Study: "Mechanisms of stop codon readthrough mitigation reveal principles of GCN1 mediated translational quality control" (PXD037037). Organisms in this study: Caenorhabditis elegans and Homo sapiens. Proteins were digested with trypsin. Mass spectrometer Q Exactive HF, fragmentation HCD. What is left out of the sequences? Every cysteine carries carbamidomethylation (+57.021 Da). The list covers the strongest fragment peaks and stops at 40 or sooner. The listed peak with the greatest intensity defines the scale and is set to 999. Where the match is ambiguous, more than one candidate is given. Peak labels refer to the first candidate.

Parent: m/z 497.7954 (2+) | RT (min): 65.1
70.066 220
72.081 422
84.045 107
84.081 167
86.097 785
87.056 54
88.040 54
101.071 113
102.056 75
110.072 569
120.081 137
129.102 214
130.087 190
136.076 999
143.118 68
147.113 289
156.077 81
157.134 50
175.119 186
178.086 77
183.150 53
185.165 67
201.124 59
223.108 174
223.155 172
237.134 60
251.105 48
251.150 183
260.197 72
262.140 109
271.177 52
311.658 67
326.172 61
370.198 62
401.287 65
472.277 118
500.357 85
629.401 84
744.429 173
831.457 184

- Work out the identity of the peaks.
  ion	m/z
immonium K-NH3	84.08
immonium L/I	86.10
immonium H	110.07
immonium F	120.08
y1-H2O	129.10
y1-NH3	130.09
y1	147.11
a2	223.16
b2	251.15
y2	260.20
b5^2	311.66
b3-H2O	370.20

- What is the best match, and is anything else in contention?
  {"HLHFSIIK": "98%"}